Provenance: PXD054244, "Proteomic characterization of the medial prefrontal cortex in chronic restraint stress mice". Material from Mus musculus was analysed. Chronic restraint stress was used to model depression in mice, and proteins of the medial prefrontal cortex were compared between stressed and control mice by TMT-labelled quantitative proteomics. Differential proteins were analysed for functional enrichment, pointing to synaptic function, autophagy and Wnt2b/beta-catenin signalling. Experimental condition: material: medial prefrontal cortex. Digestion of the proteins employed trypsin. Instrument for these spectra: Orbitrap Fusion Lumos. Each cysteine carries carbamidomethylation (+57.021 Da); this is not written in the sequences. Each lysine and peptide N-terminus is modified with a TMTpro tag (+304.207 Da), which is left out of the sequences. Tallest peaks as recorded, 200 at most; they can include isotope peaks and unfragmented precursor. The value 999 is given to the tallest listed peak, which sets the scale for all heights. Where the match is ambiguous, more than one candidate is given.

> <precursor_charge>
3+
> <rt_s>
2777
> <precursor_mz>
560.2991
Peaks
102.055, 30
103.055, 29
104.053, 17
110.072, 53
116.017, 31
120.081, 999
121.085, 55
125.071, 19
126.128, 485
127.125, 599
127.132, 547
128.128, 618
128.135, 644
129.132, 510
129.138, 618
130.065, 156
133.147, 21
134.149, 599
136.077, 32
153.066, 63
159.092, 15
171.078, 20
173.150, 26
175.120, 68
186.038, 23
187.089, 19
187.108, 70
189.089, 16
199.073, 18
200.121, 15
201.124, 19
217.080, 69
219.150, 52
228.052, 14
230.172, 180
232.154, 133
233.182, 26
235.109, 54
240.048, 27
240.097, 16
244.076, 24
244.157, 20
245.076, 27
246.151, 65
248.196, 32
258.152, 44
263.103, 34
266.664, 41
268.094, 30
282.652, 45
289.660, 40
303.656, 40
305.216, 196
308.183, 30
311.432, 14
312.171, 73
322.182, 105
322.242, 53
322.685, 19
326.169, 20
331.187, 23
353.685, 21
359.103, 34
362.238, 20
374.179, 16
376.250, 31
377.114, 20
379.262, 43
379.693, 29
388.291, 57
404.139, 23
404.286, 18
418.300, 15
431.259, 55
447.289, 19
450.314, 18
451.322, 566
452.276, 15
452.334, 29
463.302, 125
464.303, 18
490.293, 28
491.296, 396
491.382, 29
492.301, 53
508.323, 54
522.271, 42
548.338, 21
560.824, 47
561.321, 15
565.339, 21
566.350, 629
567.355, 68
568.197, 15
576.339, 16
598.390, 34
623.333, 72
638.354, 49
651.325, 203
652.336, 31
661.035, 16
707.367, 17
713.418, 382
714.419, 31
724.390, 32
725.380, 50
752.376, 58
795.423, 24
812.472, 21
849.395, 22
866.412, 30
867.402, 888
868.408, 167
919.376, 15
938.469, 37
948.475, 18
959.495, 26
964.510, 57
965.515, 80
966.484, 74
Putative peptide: WCTDVFDK
Probability: 99%
Share of listed intensity explained: 75%
Cleavages seen: 7 of 7
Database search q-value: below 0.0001
Organism: Mus musculus
Neutral mass: 1677.875 Da
Peak annotations: 120.081: immonium F, 867.402: b4, 128.135: reporter, 566.350: y2, 128.128: reporter, 129.138: reporter, 127.125: reporter, 134.149: reporter, 451.322: y1, 127.132: reporter, 129.132: reporter, 126.128: reporter, 491.296: b1, 713.418: y3, 651.325: b2, 305.216: cleaved tag, 868.408: b4 iso1, 463.302: a1, 623.333: a2, 567.355: y2 iso1, 752.376: b3, 121.085: immonium F iso1, 235.109: int. FD-CO, 492.301: b1 iso1, 263.103: int. FD, 359.103: int. CTD-H2O, 714.419: y3 iso1, 849.395: b4-H2O, 548.338: y2-H2O, 133.147: reporter, 377.114: int. CTD, 464.303: a1 iso1, 159.092: immonium W